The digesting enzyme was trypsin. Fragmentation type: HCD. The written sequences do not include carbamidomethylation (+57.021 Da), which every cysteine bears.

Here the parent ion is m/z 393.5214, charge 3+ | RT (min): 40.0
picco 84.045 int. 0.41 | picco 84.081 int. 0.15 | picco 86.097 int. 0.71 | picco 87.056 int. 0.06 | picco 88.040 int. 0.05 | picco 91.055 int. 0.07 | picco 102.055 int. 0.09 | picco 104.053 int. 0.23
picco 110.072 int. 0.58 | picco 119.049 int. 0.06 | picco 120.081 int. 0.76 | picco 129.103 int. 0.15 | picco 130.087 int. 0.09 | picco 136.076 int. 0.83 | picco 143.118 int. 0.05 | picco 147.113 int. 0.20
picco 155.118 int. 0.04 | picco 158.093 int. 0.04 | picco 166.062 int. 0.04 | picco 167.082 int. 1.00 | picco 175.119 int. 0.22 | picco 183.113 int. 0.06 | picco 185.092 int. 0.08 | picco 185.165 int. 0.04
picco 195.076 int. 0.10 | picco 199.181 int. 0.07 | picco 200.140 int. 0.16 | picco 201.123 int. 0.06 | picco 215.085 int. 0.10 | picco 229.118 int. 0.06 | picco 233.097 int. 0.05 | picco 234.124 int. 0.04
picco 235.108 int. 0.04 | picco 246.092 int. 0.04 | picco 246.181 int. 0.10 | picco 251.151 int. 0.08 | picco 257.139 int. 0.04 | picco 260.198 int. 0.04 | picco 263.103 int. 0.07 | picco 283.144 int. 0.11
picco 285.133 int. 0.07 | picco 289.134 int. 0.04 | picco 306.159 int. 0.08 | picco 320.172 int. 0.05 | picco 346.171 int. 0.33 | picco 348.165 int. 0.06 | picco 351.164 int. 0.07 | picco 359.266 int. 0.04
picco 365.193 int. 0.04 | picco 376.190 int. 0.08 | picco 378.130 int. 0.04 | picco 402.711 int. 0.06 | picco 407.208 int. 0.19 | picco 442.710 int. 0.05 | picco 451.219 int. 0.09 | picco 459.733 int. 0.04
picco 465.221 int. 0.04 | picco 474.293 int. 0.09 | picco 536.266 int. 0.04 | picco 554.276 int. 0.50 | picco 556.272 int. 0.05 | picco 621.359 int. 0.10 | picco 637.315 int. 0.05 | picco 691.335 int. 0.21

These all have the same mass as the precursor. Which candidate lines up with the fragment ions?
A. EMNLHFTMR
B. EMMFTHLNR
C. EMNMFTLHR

EMNLHFTMR (A).

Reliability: 0.99
Identified fragments:
- imm F, 120.081
- imm L/I, 86.097
- imm H, 110.072
- y4, 554.276
- imm E-H2O, 84.045
- y5²⁺, 346.171
- imm M, 104.053
- y1, 175.119
- y5, 691.335
- y3, 407.208
- a1, 102.055
- y7-NH3²⁺, 451.219
- y2, 306.159
- internal LH, 251.151
- internal HF, 285.133
- imm N, 87.056
- y6²⁺, 402.711
- a2, 233.097
- y1-NH3, 158.093
- internal HF-CO, 257.139
- internal MN, 246.092
- y4-H2O, 536.266
- y7²⁺, 459.733
- y2-NH3, 289.134
- internal NLH, 365.193